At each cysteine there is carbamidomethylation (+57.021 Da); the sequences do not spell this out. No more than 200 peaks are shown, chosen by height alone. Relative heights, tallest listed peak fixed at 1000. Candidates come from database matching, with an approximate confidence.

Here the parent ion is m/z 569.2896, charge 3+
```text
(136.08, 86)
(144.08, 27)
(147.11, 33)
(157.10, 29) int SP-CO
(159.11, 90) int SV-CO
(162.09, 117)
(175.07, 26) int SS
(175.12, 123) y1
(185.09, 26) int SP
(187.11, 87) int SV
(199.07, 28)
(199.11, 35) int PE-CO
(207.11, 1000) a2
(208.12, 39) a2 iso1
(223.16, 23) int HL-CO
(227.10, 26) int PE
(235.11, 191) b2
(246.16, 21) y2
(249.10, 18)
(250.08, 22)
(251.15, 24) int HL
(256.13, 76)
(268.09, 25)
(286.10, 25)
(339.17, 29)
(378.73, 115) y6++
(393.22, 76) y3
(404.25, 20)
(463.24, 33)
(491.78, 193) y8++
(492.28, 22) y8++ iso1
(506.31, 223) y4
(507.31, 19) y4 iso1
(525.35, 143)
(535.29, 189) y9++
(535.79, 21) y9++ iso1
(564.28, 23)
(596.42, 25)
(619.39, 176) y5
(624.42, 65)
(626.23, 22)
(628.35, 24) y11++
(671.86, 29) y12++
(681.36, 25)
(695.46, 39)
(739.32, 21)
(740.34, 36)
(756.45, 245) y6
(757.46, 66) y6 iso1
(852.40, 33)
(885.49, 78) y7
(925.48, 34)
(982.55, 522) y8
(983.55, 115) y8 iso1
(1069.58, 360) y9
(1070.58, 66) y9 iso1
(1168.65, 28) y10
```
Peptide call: SFESSVSPEHLLFAR 99%
PTMs: none
Molecular formula: C77H116N20O24
Precursor mass error: -0.1 ppm
Matched intensity: 81%
Cleavages seen: 13 of 14
Neutral mass: 1704.847 Da

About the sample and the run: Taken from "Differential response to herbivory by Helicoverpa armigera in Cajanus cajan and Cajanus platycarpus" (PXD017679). The sample comes from Cajanus cajan. Leaf protein extraction, FASP digestion with trypsin, C18 stage-tip cleanup, LC-MS/MS on Q Exactive HF. Peptides were generated by digestion with trypsin. Acquisition instrument: Q Exactive HF.